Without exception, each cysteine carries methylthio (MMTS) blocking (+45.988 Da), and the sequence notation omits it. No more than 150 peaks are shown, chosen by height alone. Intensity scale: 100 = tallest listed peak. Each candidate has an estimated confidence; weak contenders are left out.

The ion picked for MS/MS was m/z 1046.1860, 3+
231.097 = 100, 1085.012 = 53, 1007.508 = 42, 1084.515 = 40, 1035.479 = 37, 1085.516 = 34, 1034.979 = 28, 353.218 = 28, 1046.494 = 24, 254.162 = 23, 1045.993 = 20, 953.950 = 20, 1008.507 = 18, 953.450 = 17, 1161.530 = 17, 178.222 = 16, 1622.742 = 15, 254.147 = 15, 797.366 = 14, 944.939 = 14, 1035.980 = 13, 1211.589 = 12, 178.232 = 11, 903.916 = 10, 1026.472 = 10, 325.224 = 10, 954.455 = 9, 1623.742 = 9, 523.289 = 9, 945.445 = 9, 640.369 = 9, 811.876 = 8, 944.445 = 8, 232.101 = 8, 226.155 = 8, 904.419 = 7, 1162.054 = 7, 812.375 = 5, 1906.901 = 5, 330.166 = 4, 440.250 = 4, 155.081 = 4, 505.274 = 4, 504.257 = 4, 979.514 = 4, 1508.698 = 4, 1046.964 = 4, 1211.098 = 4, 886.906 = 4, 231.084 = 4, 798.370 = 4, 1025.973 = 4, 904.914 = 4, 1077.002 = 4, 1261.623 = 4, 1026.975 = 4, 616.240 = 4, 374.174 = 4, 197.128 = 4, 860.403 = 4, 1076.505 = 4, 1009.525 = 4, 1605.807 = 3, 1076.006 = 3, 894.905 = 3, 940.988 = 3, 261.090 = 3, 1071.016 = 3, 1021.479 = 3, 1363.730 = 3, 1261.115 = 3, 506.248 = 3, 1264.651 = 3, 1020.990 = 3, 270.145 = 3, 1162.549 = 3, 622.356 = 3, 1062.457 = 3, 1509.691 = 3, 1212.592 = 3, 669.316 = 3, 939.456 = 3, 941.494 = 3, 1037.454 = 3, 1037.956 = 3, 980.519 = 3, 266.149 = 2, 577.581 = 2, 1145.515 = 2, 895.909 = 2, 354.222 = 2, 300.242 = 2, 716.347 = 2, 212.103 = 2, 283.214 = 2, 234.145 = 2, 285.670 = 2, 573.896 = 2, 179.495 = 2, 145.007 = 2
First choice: RPHDYQPLPGMSENPSVYVPGVVSTVVPD
Est. probability: 0.99
Formula: C140H214N36O44S
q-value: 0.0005
Protein match: Splicing factor U2AF 65 kDa subunit (U2af2, P26369)
Location: 228-256
Observed mass: 3135.536 Da
Annotation: 231.10 (y2), 330.17 (y3), 254.16 (b2), 506.25 (b4), 669.32 (b5), 797.37 (b6), 1007.51 (b8), 504.26 (b8(2+)), 1508.70 (b13), 1622.74 (b14), 811.88 (b14(2+)), 860.40 (b15(2+)), 903.92 (b16(2+)), 953.45 (b17(2+)), 1034.98 (b18(2+)), 1084.52 (b19(2+)), 1211.10 (b22(2+)), 894.91 (b16-H2O(2+)), 944.45 (b17-H2O(2+)), 944.94 (b17-NH3(2+)), 1025.97 (b18-H2O(2+)), 1026.47 (b18-NH3(2+)), 1076.01 (b19-NH3(2+)), 979.51 (a8), 155.08 (PG internal), 197.13 (VP internal), 212.10 (NP internal), 353.22 (VPGV internal), 440.25 (PGVVS internal), 616.24 (PGMSEN internal), 232.10 (y2 isotope), 354.22 (VPGV internal isotope), 798.37 (b6 isotope), 812.38 (b14(2+) isotope), 904.42 (b16(2+) isotope), 904.91 (b16(2+) 2nd isotope), 945.45 (b17-NH3(2+) isotope), 953.95 (b17(2+) isotope), 954.46 (b17(2+) 2nd isotope), 980.52 (a8 isotope), 1008.51 (b8 isotope), 1026.98 (b18-NH3(2+) isotope), 1035.48 (b18(2+) isotope), 1035.98 (b18(2+) 2nd isotope), 1076.51 (b19-NH3(2+) isotope), 1077.00 (b19-NH3(2+) 2nd isotope), 1085.01 (b19(2+) isotope), 1085.52 (b19(2+) 2nd isotope), 1509.69 (b13 isotope), 1623.74 (b14 isotope)

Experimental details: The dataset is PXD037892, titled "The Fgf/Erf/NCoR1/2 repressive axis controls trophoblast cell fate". Species: Mus musculus. The protein sample was treated with trypsin for digestion. The experiment used HCD for fragmentation.